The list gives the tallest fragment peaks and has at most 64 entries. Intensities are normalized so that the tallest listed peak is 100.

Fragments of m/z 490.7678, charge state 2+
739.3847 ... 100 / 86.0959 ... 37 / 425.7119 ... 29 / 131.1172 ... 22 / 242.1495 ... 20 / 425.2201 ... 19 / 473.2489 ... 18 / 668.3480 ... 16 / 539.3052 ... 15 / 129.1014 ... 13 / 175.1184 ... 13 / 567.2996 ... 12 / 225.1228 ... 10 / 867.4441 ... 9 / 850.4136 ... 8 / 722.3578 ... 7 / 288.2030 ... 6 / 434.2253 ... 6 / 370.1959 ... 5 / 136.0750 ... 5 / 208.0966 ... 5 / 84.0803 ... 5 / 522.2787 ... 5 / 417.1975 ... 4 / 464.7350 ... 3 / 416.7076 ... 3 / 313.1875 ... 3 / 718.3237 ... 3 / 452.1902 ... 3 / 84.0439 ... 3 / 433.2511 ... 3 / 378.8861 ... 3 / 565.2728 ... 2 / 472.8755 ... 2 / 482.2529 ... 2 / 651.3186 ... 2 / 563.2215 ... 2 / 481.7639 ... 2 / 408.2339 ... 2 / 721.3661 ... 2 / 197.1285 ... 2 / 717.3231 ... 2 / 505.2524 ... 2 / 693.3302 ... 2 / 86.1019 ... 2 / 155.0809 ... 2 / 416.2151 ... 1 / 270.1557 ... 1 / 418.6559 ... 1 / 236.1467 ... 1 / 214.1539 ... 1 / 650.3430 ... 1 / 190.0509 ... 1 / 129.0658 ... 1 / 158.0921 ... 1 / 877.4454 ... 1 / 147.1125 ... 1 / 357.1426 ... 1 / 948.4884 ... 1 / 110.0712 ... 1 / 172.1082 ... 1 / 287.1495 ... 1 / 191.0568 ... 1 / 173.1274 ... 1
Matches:
#1 LQAENHIR (almost certain, 99%)
Modifications: none
Theoretical neutral mass: 979.5199 Da
Precursor error: +1.1 ppm
Cleavages seen: 6 of 7
Protein match: NAD(P)-binding domain-containing protein (KIW84_041239, A0A9D4X7J3)
Location: 202-209
Organism: Pisum sativum
Neutral mass: 979.521 Da
Order not shown by the fragments: N5-H6
Matched peaks: 175.1184 -> y1 +R, 288.2030 -> y2 +I, 539.3052 -> y4 +NH, 270.1557 -> y4++, 668.3480 -> y5 +E, 739.3847 -> y6 +A, 370.1959 -> y6++, 867.4441 -> y7 +Q, 434.2253 -> y7++, 242.1495 -> b2 +LQ, 313.1875 -> b3 +A, 693.3302 -> b6 +ENH, 158.0921 -> y1-NH3, 408.2339 -> y3-NH3, 522.2787 -> y4-NH3, 650.3430 -> y5-H2O, 651.3186 -> y5-NH3, 722.3578 -> y6-NH3, 850.4136 -> y7-NH3, 425.2201 -> y7-H2O++, 425.7119 -> y7-NH3++, 225.1228 -> b2-NH3, 214.1539 -> a2, 481.7639 -> p-H2O++, 482.2529 -> p-NH3++, 452.1902 -> int AENH, 84.0439 -> E-H2O immonium, 86.0959 -> L/I immonium, 110.0712 -> H immonium

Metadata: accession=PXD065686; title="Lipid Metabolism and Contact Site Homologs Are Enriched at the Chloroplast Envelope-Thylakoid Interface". This sample is of Lathyrus oleraceus origin. Sample details: material: chloroplast membrane fraction; extract: sucrose gradient membrane fraction, in-gel tryptic digest. The protease used was trypsin. MS used: Orbitrap Eclipse.